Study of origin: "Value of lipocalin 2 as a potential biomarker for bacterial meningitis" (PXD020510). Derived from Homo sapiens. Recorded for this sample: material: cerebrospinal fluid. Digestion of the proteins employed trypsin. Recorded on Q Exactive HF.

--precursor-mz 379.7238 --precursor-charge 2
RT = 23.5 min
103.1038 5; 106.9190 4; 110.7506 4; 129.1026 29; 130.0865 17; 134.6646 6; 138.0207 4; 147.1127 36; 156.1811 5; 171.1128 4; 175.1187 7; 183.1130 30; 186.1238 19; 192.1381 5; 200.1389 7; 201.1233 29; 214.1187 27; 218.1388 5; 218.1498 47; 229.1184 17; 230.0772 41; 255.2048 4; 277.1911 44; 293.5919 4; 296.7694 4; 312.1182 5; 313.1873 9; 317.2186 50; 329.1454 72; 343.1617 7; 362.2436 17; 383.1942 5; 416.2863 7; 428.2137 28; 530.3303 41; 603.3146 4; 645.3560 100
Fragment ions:
147.1127 y1
218.1498 y2
317.2186 y3
416.2863 y4
530.3303 y5
645.3560 y6
229.1184 b2
343.1617 b3
129.1026 y1-H2O
130.0865 y1-NH3
200.1389 y2-H2O
201.1233 a2
171.1128 int. VA
186.1238 int. NV-CO
214.1187 int. NV
230.0772 int. DN
313.1873 int. NVV
329.1454 int. DNV
428.2137 int. DNVV
Potential peptides:
1. LDNVVAK	99%
Modified residues: none | Molecular formula: C33H59N9O11 | Theoretical neutral mass: 757.4334 Da | Intensity explained: 78% | Cleavages seen: 6 of 6 | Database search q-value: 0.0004 | Protein match: Neuroendocrine protein 7B2 (SCG5, P05408) | Organism: Homo sapiens